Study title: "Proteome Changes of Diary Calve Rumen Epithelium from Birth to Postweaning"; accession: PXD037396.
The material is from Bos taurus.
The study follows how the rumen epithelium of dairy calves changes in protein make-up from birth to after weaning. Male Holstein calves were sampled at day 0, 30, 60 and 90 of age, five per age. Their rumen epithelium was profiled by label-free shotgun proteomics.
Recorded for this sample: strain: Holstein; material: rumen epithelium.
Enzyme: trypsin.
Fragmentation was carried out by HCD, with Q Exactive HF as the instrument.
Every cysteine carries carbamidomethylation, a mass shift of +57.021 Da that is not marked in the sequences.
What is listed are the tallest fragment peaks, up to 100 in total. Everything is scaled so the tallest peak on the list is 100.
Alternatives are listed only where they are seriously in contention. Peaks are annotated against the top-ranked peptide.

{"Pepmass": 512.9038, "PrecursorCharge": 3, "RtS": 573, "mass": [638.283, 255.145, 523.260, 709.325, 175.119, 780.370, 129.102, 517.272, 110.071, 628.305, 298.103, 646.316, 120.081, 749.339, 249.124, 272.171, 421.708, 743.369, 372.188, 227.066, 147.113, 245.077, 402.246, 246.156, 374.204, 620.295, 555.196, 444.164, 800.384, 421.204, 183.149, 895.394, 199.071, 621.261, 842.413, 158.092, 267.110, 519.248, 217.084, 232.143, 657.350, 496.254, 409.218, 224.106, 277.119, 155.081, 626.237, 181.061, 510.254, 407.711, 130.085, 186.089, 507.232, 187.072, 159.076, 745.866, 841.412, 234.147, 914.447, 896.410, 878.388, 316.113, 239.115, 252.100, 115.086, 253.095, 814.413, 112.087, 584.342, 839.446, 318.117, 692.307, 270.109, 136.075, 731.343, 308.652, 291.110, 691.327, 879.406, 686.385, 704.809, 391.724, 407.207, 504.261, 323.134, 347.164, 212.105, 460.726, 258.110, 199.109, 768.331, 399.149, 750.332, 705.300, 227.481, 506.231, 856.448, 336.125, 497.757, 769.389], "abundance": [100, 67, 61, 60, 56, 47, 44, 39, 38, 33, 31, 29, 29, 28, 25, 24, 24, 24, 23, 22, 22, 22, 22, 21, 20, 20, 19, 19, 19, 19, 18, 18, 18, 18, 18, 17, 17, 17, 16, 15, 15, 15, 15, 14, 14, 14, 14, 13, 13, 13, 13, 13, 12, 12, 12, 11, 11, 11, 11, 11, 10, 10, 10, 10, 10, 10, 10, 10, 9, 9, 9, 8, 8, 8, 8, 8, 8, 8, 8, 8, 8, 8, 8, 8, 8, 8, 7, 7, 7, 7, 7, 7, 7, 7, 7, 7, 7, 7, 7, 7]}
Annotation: y1+ +K = 147.113 | y2+ +S = 234.147 | y4+ +EF = 510.254 | y6+ +MK = 769.389 | y11++ = 704.809 | b6+ = 768.331 | y1-H2O+ = 129.102 | y1-NH3+ = 130.085 | y10-H2O++ = 638.283 | b5-H2O+ = 621.261 | prec-NH3+++ = 507.232 | immonium H = 110.071 | immonium F = 120.081
Match: KN(deam)HEEEMKEFSK (confidence 0.25)
Neutral mass: 1535.690 Da